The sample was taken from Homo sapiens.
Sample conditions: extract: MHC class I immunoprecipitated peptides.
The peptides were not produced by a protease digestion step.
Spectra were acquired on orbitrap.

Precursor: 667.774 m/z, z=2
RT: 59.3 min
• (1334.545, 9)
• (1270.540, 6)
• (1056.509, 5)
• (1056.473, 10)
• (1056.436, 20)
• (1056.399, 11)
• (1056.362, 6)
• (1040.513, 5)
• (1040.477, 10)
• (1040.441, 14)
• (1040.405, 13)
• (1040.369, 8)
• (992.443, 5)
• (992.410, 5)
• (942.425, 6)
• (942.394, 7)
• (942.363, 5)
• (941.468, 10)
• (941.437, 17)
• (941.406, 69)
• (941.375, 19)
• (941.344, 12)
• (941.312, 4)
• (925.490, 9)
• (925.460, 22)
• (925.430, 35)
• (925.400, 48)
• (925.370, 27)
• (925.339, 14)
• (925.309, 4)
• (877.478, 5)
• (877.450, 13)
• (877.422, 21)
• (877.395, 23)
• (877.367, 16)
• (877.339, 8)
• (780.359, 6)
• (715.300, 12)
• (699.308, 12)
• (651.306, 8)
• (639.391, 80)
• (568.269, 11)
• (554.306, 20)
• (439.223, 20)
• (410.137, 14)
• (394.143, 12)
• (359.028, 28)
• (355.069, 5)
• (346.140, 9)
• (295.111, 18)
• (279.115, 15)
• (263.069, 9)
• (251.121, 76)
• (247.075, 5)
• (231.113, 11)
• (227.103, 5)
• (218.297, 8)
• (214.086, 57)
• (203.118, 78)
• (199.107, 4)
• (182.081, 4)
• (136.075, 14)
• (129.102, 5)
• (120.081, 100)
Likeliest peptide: FM[Oxidation]DPEMETRY (0.55); or FMDPEM[Oxidation]ETRY (0.45)
The fragments leave the site open.
Neutral mass: 1333.533 Da
Peaks accounted for (top candidate): 120.081: Imm-F, 136.075: Imm-Y, 182.081: y1, 231.113: b2-64, 295.111: b2, 346.140: b3-64, 410.137: b3, 439.223: y3, 568.269: y4, 699.308: y5, 925.400: y7, 1040.441: y8